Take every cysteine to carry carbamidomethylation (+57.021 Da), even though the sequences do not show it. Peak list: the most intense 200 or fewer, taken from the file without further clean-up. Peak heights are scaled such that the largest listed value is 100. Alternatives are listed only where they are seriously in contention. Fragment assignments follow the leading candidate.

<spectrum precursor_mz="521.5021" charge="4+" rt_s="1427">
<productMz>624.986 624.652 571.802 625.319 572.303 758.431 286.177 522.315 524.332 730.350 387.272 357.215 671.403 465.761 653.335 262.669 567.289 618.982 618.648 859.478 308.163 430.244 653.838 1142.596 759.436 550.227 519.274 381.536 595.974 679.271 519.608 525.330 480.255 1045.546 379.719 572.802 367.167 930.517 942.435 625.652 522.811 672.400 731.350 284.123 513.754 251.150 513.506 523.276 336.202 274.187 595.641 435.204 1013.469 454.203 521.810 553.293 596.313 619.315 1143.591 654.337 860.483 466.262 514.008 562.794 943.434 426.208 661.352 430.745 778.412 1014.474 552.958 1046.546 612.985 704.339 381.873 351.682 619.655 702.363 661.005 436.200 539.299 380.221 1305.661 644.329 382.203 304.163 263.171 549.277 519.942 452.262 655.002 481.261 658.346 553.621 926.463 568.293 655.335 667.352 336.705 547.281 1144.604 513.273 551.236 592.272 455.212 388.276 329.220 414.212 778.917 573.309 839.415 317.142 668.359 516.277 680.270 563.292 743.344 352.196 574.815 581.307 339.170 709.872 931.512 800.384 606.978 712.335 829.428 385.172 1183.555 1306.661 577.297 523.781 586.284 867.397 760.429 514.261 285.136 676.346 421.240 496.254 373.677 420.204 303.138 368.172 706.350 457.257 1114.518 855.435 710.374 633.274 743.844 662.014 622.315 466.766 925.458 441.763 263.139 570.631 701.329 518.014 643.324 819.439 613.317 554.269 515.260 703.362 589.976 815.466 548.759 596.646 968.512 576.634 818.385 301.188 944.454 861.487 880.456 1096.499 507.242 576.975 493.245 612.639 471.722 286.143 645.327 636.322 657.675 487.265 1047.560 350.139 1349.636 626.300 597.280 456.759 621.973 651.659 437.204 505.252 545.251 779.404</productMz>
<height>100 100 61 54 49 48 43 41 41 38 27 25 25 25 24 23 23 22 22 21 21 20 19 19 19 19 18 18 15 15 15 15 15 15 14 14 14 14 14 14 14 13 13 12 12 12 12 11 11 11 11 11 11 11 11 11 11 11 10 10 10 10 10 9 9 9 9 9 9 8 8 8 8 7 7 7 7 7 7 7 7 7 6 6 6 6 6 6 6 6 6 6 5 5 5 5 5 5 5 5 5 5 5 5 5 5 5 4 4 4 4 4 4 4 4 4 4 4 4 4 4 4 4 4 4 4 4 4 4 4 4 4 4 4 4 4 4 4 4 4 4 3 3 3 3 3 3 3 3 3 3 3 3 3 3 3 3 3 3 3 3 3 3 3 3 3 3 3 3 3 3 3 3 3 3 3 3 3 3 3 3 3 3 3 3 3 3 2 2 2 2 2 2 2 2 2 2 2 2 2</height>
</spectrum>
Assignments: y2 +ER = 304.16 | y3 +M = 435.20 | y4 +D = 550.23 | y5 +E = 679.27 | b4 = 367.17 | b5 +I = 480.26 | b6 +P = 577.30 | b7 +E = 706.35 | b8 +L = 819.44 | b12 2+ = 667.35 | b9-NH3 = 930.52 | b9-NH3 2+ = 465.76 | b12-H2O 2+ = 658.35 | a5 = 452.26 | b4 isotope = 368.17 | b9-NH3 2+ isotope = 466.26 | b9-NH3 2+ 2nd isotope = 466.77 | b5 isotope = 481.26 | y5 isotope = 680.27 | b9-NH3 isotope = 931.51
Top hit: ASAHIPELKAEWAEDMER
Match confidence: 90%
Molecular formula: C90H139N25O30S | Explained intensity: 9% | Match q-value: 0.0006 | Taxon: Myxococcus xanthus | Precursor neutral mass: 2081.979 Da | Residues whose order the peaks leave open: A1-H4, K9-W12, E17-R18

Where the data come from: The specimen is from Myxococcus xanthus DK 1622. Conditions of this sample: strain: DK1622 background; material: cells. Digestion protease: trypsin. The mass spectrometer used was Orbitrap Exploris 480, with HCD as the fragmentation method.